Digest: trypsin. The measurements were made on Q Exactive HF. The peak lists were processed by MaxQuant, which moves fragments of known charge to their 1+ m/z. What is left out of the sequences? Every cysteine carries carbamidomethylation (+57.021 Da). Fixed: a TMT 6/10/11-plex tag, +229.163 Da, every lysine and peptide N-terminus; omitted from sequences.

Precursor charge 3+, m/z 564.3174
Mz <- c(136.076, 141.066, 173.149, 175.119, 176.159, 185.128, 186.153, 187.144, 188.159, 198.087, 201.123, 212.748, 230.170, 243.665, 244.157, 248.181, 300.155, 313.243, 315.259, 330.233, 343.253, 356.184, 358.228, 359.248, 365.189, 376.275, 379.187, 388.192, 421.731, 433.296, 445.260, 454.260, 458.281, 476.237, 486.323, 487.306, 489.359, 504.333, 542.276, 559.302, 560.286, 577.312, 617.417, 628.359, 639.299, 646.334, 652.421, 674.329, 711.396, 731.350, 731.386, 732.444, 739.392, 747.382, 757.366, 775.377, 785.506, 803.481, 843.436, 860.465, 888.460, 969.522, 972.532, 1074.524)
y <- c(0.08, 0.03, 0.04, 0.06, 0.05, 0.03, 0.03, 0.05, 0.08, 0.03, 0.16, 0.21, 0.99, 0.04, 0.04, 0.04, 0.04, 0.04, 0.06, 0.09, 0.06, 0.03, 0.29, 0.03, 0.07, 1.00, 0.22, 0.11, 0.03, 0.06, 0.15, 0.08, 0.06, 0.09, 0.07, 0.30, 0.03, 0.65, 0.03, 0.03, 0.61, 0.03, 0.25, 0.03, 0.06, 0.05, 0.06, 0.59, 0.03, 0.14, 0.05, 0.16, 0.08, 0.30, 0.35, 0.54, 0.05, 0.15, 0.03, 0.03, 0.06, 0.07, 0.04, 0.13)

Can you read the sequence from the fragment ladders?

For precursor m/z 564.3174 and charge 3+: neutral mass 1689.930 Da.

Start at 19.018 (water plus a proton) and follow the y series from the C-terminus:
y1 376.275: +357.257 = K(+229.16)
y2 504.333: +128.058 = Q
y3 617.417: +113.084 = L/I
y4 732.444: +115.027 = D
y5 803.481: +71.037 = A
Step from the last y ion to MH+: 887.46 = residues not identified by this step

b series | from N-terminus | start H+ (1.007):
b1 358.228: +357.221 = Q with the terminal +229.16
b2 445.260: +87.032 = S
b3 560.286: +115.026 = D
b4 674.329: +114.043 = N
b5 775.377: +101.048 = T
b6 888.460: +113.083 = L/I
b 1074.524: +186.064 = possibly W, or A + D, or E + G
Beyond the last b ion, up to the whole peptide (MH+, less water): 598.40 = residues not identified by this step

The matching peptide is QSDNTLADLQK; 1689.930 Da is its calculated mass. The ladders do not distinguish L from I.

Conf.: 99%
Marked peaks: internal LA = 185.128, tag ion = 230.170, y2-NH3++ = 244.157, internal LAD = 300.155, a1 = 330.233, b1 = 358.228, y1-NH3 = 359.248, y1 = 376.275, b2 = 445.260, y2-H2O = 486.323, y2-NH3 = 487.306, y2 = 504.333, b3-H2O = 542.276, b3 = 560.286, y3 = 617.417, a4 = 646.334, b4 = 674.329, y4 = 732.444, a5 = 747.382, b5-H2O = 757.366, b5 = 775.377, y5 = 803.481, a6 = 860.465, b6 = 888.460, b8 = 1074.524